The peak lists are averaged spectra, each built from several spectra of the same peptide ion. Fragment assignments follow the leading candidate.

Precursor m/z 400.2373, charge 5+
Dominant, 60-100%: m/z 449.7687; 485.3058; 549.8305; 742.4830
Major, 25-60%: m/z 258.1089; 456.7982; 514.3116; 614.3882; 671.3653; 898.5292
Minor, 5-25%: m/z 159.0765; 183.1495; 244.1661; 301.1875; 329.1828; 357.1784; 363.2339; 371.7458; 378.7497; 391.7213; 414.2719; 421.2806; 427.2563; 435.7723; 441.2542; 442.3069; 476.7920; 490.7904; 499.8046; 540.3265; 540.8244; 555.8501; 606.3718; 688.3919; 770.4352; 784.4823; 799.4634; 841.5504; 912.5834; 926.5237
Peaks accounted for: 244.1661 [y(2) +PK], 301.1875 [y(3) +G], 414.2719 [y(4) +L], 614.3882 [y(6) +VT], 742.4830 [y(7) +K], 371.7458 [y(7)++], 841.5504 [y(8) +V], 421.2806 [y(8)++], 912.5834 [y(9) +A], 456.7982 [y(9)++], 514.3116 [y(10)++ +D], 549.8305 [y(11)++ +A], 606.3718 [y(12)++ +L], 363.2339 [y(7)-NH3++], 540.8244 [y(11)-H2O++], 441.2542 [b(8)-H2O++], 258.1089 [internal ADA], 357.1784 [internal ADAV], 442.3069 [internal KVTL]
Rank 1: M(ox)LRGVNVLADAVKVTLGPK
P(correct): 99%
Elemental formula: C88H157N25O25S
Explained intensity: 55%
Bond coverage: 10 of 18
Protein's organism: Escherichia coli

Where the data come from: Organism: Escherichia coli. Fragmentation method: HCD.